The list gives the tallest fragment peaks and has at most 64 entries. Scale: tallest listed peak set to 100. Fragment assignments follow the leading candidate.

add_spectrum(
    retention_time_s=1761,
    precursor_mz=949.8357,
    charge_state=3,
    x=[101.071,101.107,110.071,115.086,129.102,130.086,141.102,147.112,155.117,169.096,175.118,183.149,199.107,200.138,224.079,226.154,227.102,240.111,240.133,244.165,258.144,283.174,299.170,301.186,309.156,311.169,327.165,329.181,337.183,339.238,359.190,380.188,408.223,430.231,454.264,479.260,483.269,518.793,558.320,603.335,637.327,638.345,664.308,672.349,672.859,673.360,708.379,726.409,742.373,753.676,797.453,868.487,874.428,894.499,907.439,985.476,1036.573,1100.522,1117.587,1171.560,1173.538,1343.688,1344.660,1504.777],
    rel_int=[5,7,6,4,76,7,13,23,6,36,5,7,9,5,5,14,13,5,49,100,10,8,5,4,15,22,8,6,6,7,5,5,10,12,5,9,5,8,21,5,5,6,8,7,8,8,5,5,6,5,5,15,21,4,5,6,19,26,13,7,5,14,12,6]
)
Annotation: y1+ (147.112), y2+ (244.165), y8+ (907.439), y10+ (1117.587), y12+ (1343.688), y12++ (672.349), b2+ (258.144), b3+ (359.190), b4+ (430.231), b5+ (558.320), b7+ (726.409), b8+ (797.453), b9+ (868.487), b10++ (483.269), b11+ (1036.573), b11++ (518.793), b14++ (638.345), y1-H2O+ (129.102), y1-NH3+ (130.086), y2-H2O+ (226.154), b2-H2O+ (240.133), b15-H2O++ (672.859), b15-NH3++ (673.360), b16-H2O++ (708.379), a1+ (101.107), PA-CO internal (141.102), PA internal (169.096), PE-CO internal (199.107), AK internal (200.138), PE internal (227.102), TAK-H2O internal (283.174), TAK internal (301.186), PAAA internal (311.169), PAAS internal (327.165), APAP internal (337.183), PLK internal (339.238), PAAAP internal (408.223), PLKD internal (454.264), PAAAPA internal (479.260)
Call: KETAKPAAAPAPAASAAPEPLKDSAFDPK [99%]
Theoretical neutral mass: 2846.4814 Da; Mass error: +1.4 ppm; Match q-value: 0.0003; Protein: Myosin, light polypeptide 4 (Myl4, D6RFU4); Position in protein: 10-38; Species: Mus musculus; Precursor neutral mass: 2846.485 Da; Order taken from the database: K1-E2, P6-A7, P12-A14, S15-A17, P18-E19, P20-L21, K22-D27

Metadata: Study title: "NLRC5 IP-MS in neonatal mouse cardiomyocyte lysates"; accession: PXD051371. Material from Mus musculus was analysed. Proteins were digested with trypsin. How were the spectra acquired? On Q Exactive HF, using HCD.